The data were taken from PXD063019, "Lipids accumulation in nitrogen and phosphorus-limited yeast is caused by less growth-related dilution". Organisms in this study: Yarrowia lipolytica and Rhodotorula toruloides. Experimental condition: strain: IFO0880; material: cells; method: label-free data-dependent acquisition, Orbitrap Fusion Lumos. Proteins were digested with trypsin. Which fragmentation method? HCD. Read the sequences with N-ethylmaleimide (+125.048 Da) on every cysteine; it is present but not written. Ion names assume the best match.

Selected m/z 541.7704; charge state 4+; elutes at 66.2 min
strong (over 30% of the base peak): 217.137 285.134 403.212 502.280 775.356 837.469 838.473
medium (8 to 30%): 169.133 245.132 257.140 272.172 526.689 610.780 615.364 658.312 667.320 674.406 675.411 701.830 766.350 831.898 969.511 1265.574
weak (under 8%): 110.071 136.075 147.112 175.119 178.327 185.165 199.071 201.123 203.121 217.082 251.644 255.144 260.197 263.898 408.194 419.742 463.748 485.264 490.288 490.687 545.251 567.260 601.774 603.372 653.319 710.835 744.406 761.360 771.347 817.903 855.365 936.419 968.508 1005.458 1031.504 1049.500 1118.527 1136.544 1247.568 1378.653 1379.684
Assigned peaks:
502.280	y4
403.212	y3
285.134	b2
775.356	b13++
272.172	y2
766.350	b13-H2O++
701.830	b12-H2O++
257.140	a2
615.364	y5
831.898	b14++
667.320	b11++
610.780	b10++
658.312	b11-H2O++
175.119	y1
110.071	H immonium
136.075	Y immonium
545.251	b4
710.835	b12++
744.406	y6
771.347	b6
1005.458	b8
567.260	b9++
199.071	SE-H2O internal
255.144	y2-NH3
217.082	SE internal
251.644	y4++
408.194	FPY internal
601.774	b10-H2O++
201.123	SL internal
Proposed peptides:
#1 HFPYPEPHQSLSELVMPR, probability 99%
Modifications: none
Monoisotopic mass: 2163.0571 Da
Explained intensity: 49%
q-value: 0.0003
Residues whose order the peaks leave open: H1-F2, P3-Y4, P5-E6, P7-H8